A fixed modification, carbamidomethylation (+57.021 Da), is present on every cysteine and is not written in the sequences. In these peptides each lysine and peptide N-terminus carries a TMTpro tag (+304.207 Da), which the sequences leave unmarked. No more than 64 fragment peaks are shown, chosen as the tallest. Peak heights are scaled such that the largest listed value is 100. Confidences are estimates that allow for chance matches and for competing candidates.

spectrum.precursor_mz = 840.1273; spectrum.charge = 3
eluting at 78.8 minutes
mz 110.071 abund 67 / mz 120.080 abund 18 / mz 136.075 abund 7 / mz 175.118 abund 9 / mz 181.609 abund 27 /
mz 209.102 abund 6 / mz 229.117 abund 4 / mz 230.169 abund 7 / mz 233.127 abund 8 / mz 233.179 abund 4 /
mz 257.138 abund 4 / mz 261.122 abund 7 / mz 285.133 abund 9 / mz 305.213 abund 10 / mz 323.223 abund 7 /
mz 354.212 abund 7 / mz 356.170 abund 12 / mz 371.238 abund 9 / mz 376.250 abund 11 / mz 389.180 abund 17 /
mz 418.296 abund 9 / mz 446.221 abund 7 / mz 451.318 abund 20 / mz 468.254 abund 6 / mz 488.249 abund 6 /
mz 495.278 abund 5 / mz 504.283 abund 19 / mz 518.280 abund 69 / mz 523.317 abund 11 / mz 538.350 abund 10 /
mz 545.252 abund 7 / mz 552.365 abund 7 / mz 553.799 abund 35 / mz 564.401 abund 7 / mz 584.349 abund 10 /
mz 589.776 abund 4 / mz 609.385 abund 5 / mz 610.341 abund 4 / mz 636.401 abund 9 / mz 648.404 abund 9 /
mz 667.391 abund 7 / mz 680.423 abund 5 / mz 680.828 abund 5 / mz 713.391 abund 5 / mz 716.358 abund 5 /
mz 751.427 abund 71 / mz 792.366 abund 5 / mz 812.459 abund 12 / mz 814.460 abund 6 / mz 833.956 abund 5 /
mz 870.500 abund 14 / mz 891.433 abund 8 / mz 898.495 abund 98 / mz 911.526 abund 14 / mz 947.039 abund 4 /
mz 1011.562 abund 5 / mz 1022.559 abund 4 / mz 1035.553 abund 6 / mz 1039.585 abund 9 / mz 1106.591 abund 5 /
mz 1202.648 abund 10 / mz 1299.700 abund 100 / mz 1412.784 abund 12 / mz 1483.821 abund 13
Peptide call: AFLDFHALPYQVVEVNPVR
Estimated confidence: 99%
Modifications: only the fixed ones
Theoretical neutral mass: 2517.3705 Da
Error: -4.1 ppm
Source protein: Prostaglandin E synthase 2 (PTGES2, Q9H7Z7)
Explained peaks: 110.071 imm H; 120.080 imm F; 136.075 imm Y; 175.118 y1; 209.102 int(HA); 229.117 int(LD); 233.127 int(PY-CO); 257.138 int(FH-CO); 261.122 int(PY); 285.133 int(FH); 305.213 tag ion; 354.212 y3-NH3; 356.170 int(FHA); 371.238 y3; 376.250 b1; 389.180 int(PYQ); 468.254 y4-NH3; 488.249 int(PYQV); 518.280 b6 2+; 523.317 b2; 553.799 b7 2+; 584.349 y5; 610.341 b8 2+; 636.401 b3; 713.391 y6; 716.358 int(PYQVVE); 751.427 b4; 812.459 y7; 870.500 a5; 898.495 b5; 911.526 y8; 1022.559 y9-NH3; 1035.553 b6; 1039.585 y9; 1106.591 b7; 1202.648 y10; 1299.700 y11; 1412.784 y12; 1483.821 y13

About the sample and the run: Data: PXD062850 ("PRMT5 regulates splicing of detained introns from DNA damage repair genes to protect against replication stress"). Sampled organism(s): Homo sapiens. Recorded for this sample: material: Merkel cell carcinoma cells. Peptides were generated by digestion with trypsin. Spectra were acquired by HCD fragmentation; the instrument was Orbitrap Eclipse.